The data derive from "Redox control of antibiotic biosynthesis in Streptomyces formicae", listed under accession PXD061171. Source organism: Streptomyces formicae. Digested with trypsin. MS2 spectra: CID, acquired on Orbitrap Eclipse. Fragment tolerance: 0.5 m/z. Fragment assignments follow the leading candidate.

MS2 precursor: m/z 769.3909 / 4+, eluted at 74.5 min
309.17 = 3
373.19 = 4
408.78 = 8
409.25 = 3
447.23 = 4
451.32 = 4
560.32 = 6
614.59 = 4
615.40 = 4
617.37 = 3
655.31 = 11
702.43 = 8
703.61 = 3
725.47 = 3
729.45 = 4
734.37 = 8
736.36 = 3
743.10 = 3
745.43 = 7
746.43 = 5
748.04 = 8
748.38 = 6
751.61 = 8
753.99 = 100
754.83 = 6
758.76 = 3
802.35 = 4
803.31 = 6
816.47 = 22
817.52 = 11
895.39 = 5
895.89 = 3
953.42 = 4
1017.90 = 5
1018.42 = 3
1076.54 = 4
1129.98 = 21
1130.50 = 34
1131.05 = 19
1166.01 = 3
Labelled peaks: 1130.50 is y19²⁺, 753.99 is y19³⁺, 447.23 is b2, 560.32 is b3, 617.37 is b4, 745.43 is b5, 816.47 is b6, 817.52 is b6+i
Best hit: [+304.2071]-AALGQAPQEDGQLELAFDEAEQQRR (90%)
Chemical formula: C124[13C]7H209N37[15N]2O46
Precursor mass error: -1.4 ppm
Bond coverage: 5 of 24
Protein: Helicase-like (KY5_6034, A0A291QHH6)
Protein positions: 1007-1031
Observed mass: 3073.534 Da
Residues whose order the peaks leave open: A1-A2, P7-R25